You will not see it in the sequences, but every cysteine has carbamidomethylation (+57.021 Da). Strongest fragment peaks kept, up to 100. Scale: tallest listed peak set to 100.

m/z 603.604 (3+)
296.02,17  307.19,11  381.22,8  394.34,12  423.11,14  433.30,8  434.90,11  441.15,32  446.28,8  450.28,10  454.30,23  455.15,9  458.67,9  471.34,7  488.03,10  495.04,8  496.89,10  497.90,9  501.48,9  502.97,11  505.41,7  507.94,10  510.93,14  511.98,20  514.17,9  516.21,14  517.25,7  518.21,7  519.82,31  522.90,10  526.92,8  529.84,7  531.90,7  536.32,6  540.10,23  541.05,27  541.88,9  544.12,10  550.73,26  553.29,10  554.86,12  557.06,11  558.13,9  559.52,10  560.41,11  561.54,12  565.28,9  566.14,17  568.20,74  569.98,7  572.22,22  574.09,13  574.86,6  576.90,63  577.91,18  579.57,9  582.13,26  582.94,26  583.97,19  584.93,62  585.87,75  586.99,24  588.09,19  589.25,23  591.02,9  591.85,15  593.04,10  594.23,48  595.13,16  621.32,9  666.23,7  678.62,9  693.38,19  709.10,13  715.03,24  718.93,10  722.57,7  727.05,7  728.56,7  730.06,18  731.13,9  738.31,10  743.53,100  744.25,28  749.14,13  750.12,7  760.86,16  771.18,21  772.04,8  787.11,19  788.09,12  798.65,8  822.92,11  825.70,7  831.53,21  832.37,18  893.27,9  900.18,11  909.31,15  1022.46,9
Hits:
1. SPVHIM[Oxidation]DIEGEMFCK, probability 0.45
2. SPVHIMDIEGEM[Oxidation]FCK, probability 0.40
Observed mass: 1807.790 Da
Interpreted peaks, assuming the first: 307.19 -> y2, 454.30 -> y3, 516.21 -> b5-18, 519.82 -> b9^2, 584.93 -> y4, 771.18 -> y6, 772.04 -> y6 isotope, 900.18 -> y7, 909.31 -> b8

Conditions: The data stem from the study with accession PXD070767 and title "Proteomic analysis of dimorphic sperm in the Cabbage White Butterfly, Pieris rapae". The sample analysed here came from Pieris rapae rapae. Sample details: health: wild-caught adult male. The digestion used trypsin. The measurements used Orbitrap Fusion Lumos as the mass spectrometer and CID for fragmentation. Fragment masses are of low resolution, good to about 0.5 m/z.